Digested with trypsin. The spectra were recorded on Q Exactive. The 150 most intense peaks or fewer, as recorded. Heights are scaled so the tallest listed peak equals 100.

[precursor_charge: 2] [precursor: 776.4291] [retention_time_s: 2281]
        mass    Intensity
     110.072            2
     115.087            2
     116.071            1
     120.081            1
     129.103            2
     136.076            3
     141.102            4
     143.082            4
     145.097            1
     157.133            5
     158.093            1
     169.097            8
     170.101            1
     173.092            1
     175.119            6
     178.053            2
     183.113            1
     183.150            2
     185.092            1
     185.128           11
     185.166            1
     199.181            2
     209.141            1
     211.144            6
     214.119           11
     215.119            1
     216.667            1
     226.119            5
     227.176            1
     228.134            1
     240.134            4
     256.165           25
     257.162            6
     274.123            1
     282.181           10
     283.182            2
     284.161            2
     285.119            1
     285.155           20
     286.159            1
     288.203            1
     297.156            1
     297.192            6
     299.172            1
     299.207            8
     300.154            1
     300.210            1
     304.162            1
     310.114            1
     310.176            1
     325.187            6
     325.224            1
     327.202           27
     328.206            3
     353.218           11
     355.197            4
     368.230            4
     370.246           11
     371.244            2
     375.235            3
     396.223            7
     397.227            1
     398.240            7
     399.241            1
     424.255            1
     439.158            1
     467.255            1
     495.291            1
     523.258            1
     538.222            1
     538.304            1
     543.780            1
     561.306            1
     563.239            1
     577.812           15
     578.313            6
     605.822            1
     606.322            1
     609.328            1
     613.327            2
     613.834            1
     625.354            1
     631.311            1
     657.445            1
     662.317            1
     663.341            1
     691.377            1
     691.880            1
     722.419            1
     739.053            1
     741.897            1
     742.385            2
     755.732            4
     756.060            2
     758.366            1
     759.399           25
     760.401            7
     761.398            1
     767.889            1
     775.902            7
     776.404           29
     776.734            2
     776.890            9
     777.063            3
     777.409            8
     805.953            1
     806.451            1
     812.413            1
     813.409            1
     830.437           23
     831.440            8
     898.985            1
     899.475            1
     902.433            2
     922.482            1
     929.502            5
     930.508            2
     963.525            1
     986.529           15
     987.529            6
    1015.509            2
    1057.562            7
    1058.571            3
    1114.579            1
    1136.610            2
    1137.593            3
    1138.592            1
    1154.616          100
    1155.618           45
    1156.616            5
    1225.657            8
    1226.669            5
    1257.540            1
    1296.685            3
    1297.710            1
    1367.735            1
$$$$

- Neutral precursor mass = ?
  Subtract 1.00728 from the m/z and multiply the result by 2: 1550.844 Da.

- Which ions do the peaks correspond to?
  175.12 y1 | 288.20 y2 | 375.24 y3 | 759.40 y7 | 830.44 y8 | 929.50 y9 | 986.53 y10 | 1057.56 y11 | 1154.62 y12 | 577.81 y12++ | 1225.66 y13 | 613.33 y13++ | 1296.69 y14 | 1367.74 y15 | 185.13 b2 | 256.17 b3 | 327.20 b4 | 398.24 b5 | 495.29 b6 | 722.42 b9 | 158.09 y1-NH3 | 813.41 y8-NH3 | 1136.61 y12-H2O | 1137.59 y12-NH3 | 157.13 a2 | 299.21 a4 | 370.25 a5 | 115.09 int AA-CO | 141.10 int AP-CO | 143.08 int AA | 169.10 int AP | 214.12 int AAA | 226.12 int PAG | 228.13 int AGV | 240.13 int AAP | 297.16 int APAG | 299.17 int AGVA | 325.19 int PAGV | 396.22 int PAGVA | 170.10 int AP iso1 | 300.21 a4 iso1 | 328.21 b4 iso1 | 397.23 int PAGVA iso1 | 399.24 b5 iso1 | 578.31 y12++ iso1 | 613.83 y13++ iso1 | 760.40 y7 iso1 | 761.40 y7 iso2 | 831.44 y8 iso1 | 930.51 y9 iso1 | 987.53 y10 iso1 | 1058.57 y11 iso1 | 1138.59 y12-NH3 iso1 | 1155.62 y12 iso1 | 1156.62 y12 iso2 | 1226.67 y13 iso1

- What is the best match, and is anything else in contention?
  ALAAAPAGVAPTGESLR 99%

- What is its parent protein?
  Uncharacterized protein (FRAAL6704, Q0RB61), residues 435 to 451.

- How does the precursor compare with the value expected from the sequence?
  The error is +1.3 ppm, given a calculated m/z of 776.4281.